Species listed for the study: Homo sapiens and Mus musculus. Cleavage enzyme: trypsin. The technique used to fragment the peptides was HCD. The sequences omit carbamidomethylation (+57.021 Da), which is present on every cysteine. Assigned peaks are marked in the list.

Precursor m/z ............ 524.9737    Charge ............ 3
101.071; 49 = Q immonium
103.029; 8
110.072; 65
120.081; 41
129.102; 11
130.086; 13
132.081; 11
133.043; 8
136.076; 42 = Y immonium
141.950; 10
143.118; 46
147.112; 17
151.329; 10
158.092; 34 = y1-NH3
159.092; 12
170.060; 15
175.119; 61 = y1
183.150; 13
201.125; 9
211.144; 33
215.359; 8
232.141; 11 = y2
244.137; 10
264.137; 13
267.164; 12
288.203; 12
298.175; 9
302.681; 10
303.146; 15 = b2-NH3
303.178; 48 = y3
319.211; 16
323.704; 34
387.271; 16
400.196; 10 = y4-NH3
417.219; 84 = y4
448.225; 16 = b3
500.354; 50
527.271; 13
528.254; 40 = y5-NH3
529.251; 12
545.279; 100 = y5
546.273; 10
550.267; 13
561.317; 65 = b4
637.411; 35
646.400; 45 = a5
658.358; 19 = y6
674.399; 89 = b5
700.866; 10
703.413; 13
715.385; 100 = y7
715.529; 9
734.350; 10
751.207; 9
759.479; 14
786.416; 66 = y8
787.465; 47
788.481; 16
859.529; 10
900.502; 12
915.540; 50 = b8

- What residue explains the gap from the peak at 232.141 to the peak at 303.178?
  The two peaks differ by 71.037; this matches alanine (A), residue mass 71.037.

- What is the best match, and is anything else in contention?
  * YRQLLLAGLQNAGR, probability 0.99

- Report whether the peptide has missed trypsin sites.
  1, on the C-terminal side of R2.

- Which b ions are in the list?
  b3, b4, b5 and b8.

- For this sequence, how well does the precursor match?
  Expected m/z 524.9705; deviation +6.1 ppm.

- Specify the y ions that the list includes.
  y1, y2, y3, y4, y5, y6, y7 and y8.